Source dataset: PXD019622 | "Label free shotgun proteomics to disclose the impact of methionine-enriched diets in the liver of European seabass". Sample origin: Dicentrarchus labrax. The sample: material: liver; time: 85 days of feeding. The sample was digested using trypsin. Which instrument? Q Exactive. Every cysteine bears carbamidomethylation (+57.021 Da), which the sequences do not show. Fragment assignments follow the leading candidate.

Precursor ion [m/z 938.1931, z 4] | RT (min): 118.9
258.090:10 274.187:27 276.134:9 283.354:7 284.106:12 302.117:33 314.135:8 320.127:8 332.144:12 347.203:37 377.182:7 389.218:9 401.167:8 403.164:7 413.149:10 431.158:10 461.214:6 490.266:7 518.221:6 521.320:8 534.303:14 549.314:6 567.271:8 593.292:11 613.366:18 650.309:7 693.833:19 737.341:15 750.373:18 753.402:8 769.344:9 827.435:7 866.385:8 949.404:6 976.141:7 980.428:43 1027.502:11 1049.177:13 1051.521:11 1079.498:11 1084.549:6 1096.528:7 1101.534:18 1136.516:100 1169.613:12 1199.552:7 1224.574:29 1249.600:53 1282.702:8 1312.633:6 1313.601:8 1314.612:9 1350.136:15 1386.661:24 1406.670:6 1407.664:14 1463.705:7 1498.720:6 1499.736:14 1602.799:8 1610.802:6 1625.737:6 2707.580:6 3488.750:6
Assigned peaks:
1136.516 y11
1249.600 y12
980.428 y9
347.203 y3
302.117 b3-H2O
1224.574 y22++
1386.661 y13
693.833 y13++
750.373 y14++
1350.136 y25++
737.341 y7
1499.736 y14
332.144 internal-TET
1079.498 y10
1051.521 b10
431.158 b4-H2O
258.090 internal-PC
276.134 internal-GFA
389.218 internal-GFAL
866.385 y8
314.135 internal-TET-H2O
320.127 b3
650.309 y6
377.182 internal-TGFA
1406.670 y26++
1498.720 y28++
Best candidate: MSTETGFALLGGHPCFLTSQDIHLGVNESSTDTAR, fairly confident
PTMs: only the fixed ones; Molecular formula: C159H249N45O56S2; Matched intensity: 60%; Cleavages seen: 15 of 34; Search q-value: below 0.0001; Species: Dicentrarchus labrax; Measured neutral mass: 3748.743 Da; Order taken from the database: M1-T3, E4-F7, A8-L9, G11-H13, P14-D21, S30-D32, T33-R35